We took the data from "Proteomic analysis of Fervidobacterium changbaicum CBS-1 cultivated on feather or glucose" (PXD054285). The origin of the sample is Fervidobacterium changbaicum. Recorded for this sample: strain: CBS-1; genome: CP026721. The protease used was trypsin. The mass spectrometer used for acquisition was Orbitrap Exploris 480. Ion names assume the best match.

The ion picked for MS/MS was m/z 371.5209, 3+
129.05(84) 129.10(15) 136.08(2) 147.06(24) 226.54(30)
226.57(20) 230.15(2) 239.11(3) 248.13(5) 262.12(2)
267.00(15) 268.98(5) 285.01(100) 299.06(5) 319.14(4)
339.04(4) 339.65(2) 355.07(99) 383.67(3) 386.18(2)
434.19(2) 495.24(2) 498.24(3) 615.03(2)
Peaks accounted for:
m/z 239.11: b2 +HT
m/z 386.18: b3 +F
m/z 262.12: b4++ +H
m/z 319.14: b5++ +N
m/z 383.67: b6++ +E
m/z 434.19: b7++ +T
m/z 498.24: b8++ +K
Best match: HTFHNETKV, probability 90%
Formula: C49H73N15O15
Calculated monoisotopic mass: 1111.5411 Da
Precursor mass error: -0.2 ppm
Intensity explained: 4%
Cleavages seen: 7 of 8